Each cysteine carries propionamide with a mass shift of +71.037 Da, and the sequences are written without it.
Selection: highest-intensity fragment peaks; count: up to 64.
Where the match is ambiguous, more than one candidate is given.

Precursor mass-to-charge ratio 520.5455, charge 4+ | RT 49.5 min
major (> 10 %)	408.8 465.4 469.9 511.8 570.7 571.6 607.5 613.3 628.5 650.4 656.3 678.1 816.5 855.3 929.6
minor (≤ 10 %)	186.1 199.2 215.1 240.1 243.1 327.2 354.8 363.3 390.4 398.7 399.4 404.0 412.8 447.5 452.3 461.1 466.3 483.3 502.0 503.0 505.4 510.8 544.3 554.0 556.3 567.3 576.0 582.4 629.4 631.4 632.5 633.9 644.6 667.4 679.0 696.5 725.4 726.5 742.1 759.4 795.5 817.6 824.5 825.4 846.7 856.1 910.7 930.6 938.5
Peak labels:
a2 215.1
b2 243.1
y7++ 408.8
b7++ 412.8
y8++ 465.4
b8++ 469.9
y4 544.3
y15+++ 570.7
y10++ 571.6
b10++ 576.0
y16+++ 613.3
y11++ 628.5
y5 631.4
y17+++ 656.3
y12++ 678.1
b6 725.4
b6 isotope 726.5
y13++ 742.1
y6 759.4
y7 816.5
y7 isotope 817.6
b7 824.5
y15++ 855.3
y8 929.6
y8 isotope 930.6
b8 938.5
Proposed peptide: IEKPEQVNVILGQSHFIK
Estimated confidence: 0.99
Modified residues: none; Theoretical neutral mass: 2078.1524 Da; Precursor error: +0.2 ppm

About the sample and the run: Conditions of this sample: run type: fraction series; organism: Methanosaeta and Candidatus Velamenicoccus archaeovorus (enrichment culture); material: cells; medium: methanogenic medium with limonene as carbon source; extract: 10 000 S pellet (10kS cells); fraction: gel slice 10. Protein cleavage by trypsin. How were the spectra acquired? On LTQ Orbitrap Velos, using CID. The fragment scans are low resolution (about ±0.5 m/z).